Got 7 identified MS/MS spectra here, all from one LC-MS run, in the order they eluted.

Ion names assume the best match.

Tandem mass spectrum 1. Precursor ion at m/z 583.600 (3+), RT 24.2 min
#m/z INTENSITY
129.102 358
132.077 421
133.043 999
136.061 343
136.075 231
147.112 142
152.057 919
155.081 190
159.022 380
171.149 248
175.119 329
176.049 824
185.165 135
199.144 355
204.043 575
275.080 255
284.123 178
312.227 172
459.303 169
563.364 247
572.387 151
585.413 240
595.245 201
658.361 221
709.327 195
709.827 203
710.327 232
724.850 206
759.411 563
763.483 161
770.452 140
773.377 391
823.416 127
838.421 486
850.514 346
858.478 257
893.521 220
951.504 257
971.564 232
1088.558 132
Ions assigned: 147.112 = y1, 563.364 = y4, 838.421 = y6, 951.504 = y7, 1088.558 = y8, 724.850 = y12++, 773.377 = y13++, 204.043 = b1, 129.102 = y1-H2O, 176.049 = a1, 284.123 = internal-PGE, 595.245 = internal-PGESSH, 133.043 = imm(C(cam))
Suggested sequence: [+43.0058]-C[+57.0215]PGESSHIC[+57.0215]DFIRK
Certainty: 99%
Alternatives: none in contention
Cleavages seen: 7 of 13
Measured neutral mass: 1747.778 Da
Residues the ladder does not order: G3-S6, C9-D10, F11-R13

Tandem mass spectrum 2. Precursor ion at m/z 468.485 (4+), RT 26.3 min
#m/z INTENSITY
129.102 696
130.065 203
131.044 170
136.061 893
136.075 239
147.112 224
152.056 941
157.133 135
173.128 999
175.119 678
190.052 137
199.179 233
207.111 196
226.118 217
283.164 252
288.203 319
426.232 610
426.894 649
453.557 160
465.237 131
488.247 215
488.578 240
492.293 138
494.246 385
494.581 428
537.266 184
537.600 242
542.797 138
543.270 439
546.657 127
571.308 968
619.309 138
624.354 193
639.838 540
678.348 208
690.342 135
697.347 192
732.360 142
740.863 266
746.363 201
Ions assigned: 175.119 = y1, 283.164 = y4++, 542.797 = y8++, 571.308 = y9++, 639.838 = y10++, 426.894 = y10+++, 697.347 = y11++, 465.237 = y11+++, 740.863 = y12++, 494.246 = y12+++, 543.270 = y13+++, 131.044 = b1, 732.360 = y12-NH3++, 226.118 = b2-H2O, 136.075 = imm(Y), 494.581 = y12+++ M+1
Suggested sequence: [+43.0058]-SLFSDHGKYVESFRR
Certainty: 99%
Alternatives: none in contention
Cleavages seen: 9 of 14
Measured neutral mass: 1869.911 Da
Residues the ladder does not order: K8-E11, S12-R14

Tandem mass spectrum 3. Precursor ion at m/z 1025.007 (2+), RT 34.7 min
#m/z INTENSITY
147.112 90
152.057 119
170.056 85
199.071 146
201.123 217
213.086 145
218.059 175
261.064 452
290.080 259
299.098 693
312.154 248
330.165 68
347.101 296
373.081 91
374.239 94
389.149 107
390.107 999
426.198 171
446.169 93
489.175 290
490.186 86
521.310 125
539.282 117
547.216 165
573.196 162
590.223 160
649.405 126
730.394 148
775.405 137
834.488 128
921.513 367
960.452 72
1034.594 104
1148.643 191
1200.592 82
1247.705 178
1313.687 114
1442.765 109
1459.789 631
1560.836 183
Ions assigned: 147.112 = y1, 374.239 = y3, 521.310 = y4, 649.405 = y5, 834.488 = y7, 921.513 = y8, 1034.594 = y9, 1148.643 = y10, 1247.705 = y11, 1459.789 = y13, 730.394 = y13++, 1560.836 = y14, 261.064 = b2, 390.107 = b3, 489.175 = b4, 590.223 = b5, 1442.765 = y13-NH3, 201.123 = internal-VT, 213.086 = internal-PD, 290.080 = internal-C[+57.0215]E, 312.154 = internal-PDV, 330.165 = internal-EVT, 389.149 = internal-C[+57.0215]EV, 426.198 = internal-PDVN, 539.282 = internal-PDVNI
Suggested sequence: [+43.0058]-GC[+57.0215]EVTPDVNISGQKFNIK
Certainty: 99%
Alternatives: none in contention
Cleavages seen: 13 of 17
Measured neutral mass: 2047.999 Da
Residues the ladder does not order: G1-C2, P6-D7, G12-Q13, N16-I17

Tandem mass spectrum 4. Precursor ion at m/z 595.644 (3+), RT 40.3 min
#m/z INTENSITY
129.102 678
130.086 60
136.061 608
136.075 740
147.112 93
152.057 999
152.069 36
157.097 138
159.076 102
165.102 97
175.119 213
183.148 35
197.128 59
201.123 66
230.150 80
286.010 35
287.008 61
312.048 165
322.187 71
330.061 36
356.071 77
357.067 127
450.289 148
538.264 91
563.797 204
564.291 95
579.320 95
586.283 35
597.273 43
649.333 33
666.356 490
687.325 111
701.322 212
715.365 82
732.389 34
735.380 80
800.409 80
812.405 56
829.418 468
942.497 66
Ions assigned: 147.112 = y1, 450.289 = y3, 579.320 = y4, 666.356 = y5, 829.418 = y6, 942.497 = y7, 157.097 = b1, 715.365 = b6, 130.086 = y1-NH3, 649.333 = y5-NH3, 812.405 = y6-NH3, 129.102 = a1, 230.150 = a2, 136.075 = imm(Y)
Suggested sequence: [+43.0058]-LTKVDDQIYSEFRK
Certainty: 99%
Alternatives: none in contention
Cleavages seen: 8 of 13
Measured neutral mass: 1783.910 Da
Residues the ladder does not order: T2-D6, F12-R13

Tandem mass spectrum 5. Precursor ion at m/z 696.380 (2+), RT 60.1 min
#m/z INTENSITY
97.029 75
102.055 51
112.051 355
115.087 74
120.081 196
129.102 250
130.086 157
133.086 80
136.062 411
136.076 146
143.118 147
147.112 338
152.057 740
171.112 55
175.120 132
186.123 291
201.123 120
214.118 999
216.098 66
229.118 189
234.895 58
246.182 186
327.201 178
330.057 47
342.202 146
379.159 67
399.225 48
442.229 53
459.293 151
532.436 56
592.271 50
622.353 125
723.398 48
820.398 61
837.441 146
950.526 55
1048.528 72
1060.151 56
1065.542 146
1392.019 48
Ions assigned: 147.112 = y1, 246.182 = y2, 459.293 = y4, 622.353 = y5, 723.398 = y6, 837.441 = y7, 950.526 = y8, 1065.542 = y9, 214.118 = b2, 327.201 = b3, 442.229 = b4, 129.102 = y1-H2O, 130.086 = y1-NH3, 1048.528 = y9-NH3, 186.123 = a2, 201.123 = internal-LD-CO, 216.098 = internal-NT, 229.118 = internal-LD, 342.202 = internal-ILD, 379.159 = internal-NTY, 136.076 = imm(Y)
Suggested sequence: [+43.0058]-GILDLNTYNVVK
Certainty: 99%
Alternatives: none in contention
Cleavages seen: 9 of 11
Measured neutral mass: 1390.745 Da
Residues the ladder does not order: G1-I2, N9-V10

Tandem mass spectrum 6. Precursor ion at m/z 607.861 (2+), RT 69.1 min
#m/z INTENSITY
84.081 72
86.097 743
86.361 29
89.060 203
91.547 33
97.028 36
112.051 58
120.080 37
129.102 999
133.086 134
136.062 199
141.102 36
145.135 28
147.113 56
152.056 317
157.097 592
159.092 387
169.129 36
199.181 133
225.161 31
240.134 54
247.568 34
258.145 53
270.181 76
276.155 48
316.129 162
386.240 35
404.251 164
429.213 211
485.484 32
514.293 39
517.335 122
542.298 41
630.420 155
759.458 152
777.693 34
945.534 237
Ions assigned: 147.113 = y1, 276.155 = y2, 404.251 = y3, 517.335 = y4, 630.420 = y5, 759.458 = y6, 945.534 = y7, 157.097 = b1, 270.181 = b2, 258.145 = y2-H2O, 386.240 = y3-H2O, 129.102 = a1, 316.129 = internal-WE, 429.213 = internal-IWE, 542.298 = internal-IWEL, 84.081 = imm(K-NH3), 86.097 = imm(L/I), 159.092 = imm(W)
Suggested sequence: [+43.0058]-IIWELIKEK
Certainty: 99%
Alternatives: none in contention
Cleavages seen: 8 of 8
Measured neutral mass: 1213.707 Da
Residues the ladder does not order: none

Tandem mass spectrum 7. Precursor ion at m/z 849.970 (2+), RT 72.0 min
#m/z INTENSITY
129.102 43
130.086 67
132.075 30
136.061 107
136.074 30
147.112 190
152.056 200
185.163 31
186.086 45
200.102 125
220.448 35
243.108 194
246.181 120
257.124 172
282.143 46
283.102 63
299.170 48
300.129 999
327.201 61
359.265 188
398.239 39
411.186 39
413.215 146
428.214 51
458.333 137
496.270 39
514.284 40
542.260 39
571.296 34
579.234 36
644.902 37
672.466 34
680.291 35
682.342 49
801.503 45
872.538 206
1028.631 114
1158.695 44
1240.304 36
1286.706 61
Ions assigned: 147.112 = y1, 246.181 = y2, 359.265 = y3, 458.333 = y4, 672.466 = y6, 801.503 = y7, 872.538 = y8, 1028.631 = y10, 1286.706 = y12, 243.108 = b2, 300.129 = b3, 413.215 = b4, 542.260 = b5, 129.102 = y1-H2O, 130.086 = y1-NH3, 283.102 = b3-NH3, 186.086 = internal-QG, 299.170 = internal-QGL, 428.214 = internal-QGLE
Suggested sequence: [+43.0058]-AQGLEEGVAETLVLVK
Certainty: 99%
Alternatives: none in contention
Cleavages seen: 12 of 15
Measured neutral mass: 1697.925 Da
Residues the ladder does not order: A1-Q2, G7-V8, T11-L12

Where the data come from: Taxon: Homo sapiens. Conditions of this sample: material: lung tissue; clinical group: lung squamous cell carcinoma tumor; method: label-free LC-MS/MS, Q Exactive, basic reversed-phase fractionation; fraction: bRPLC fraction 05. Digestion: trypsin. Method used for fragmentation: HCD.